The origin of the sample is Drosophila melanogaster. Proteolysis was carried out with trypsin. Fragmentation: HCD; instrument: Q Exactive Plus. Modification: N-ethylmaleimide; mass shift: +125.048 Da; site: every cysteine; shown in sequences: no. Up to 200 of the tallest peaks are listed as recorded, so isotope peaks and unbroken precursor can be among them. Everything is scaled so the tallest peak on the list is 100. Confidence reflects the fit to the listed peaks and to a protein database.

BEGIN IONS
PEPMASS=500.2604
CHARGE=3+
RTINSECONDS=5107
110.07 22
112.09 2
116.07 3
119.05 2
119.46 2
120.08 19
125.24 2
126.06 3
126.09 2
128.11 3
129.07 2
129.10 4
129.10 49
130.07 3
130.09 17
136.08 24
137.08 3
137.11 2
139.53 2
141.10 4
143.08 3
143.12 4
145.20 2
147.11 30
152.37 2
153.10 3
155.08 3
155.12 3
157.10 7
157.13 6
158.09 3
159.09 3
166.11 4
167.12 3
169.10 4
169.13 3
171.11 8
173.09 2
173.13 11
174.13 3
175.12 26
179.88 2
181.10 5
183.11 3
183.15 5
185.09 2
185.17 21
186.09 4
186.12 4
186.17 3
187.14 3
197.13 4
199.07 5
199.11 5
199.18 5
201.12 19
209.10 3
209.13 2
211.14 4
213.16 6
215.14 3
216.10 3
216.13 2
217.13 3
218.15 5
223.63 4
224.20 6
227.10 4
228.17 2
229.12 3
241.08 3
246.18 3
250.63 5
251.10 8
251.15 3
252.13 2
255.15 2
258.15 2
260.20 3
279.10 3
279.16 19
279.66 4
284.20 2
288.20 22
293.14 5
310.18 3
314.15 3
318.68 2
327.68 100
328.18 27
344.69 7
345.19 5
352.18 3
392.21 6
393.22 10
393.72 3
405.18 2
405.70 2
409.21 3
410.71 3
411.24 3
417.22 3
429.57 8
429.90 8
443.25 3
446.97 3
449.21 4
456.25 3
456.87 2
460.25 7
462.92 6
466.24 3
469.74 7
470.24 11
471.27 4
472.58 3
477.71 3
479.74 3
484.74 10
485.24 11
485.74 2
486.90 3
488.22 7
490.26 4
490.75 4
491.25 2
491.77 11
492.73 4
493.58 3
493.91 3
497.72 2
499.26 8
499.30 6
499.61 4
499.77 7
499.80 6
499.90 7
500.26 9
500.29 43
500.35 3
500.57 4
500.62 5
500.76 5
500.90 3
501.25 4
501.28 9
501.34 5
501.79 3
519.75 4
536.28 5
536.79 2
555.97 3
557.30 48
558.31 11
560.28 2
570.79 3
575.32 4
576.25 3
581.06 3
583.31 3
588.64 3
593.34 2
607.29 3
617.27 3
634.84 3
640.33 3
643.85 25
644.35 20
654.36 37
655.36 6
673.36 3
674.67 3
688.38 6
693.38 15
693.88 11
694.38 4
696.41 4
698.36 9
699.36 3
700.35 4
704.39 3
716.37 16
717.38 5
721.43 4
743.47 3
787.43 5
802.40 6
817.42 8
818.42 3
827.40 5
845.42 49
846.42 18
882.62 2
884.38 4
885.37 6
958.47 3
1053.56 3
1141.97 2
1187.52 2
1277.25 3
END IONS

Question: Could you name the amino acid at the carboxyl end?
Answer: R = arginine.

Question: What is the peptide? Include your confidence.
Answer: EYRGPLEPPTSPR - 99%

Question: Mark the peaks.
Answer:
m/z 112.09: R-NH3 immonium
m/z 136.08: Y immonium
m/z 137.08: Y immonium M+1
m/z 158.09: y1-NH3
m/z 175.12: y1
m/z 255.15: y2-NH3
m/z 279.16: y5++
m/z 279.66: y5++ M+1
m/z 293.14: b5-H2O++
m/z 318.68: y6-H2O++
m/z 327.68: y6++
m/z 328.18: y6++ M+1
m/z 449.21: b3
m/z 460.25: y4
m/z 488.22: b4-H2O
m/z 557.30: y5
m/z 558.31: y5 M+1
m/z 570.79: b10++
m/z 654.36: y6
m/z 655.36: y6 M+1
m/z 688.38: a6
m/z 698.36: b6-H2O
m/z 699.36: b6-H2O M+1
m/z 716.37: b6
m/z 717.38: b6 M+1
m/z 817.42: a7
m/z 818.42: a7 M+1
m/z 827.40: b7-H2O
m/z 845.42: b7
m/z 846.42: b7 M+1

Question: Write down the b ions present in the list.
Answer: b3, b6, b7 and b10.

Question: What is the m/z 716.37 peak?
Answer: mz=716.37; ion=b6; description=the first 6 residues (EYRGPL), charge 1+

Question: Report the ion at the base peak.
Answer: m/z 327.68 corresponds to y6++, i.e. the last 6 residues (PPTSPR), charge 2+.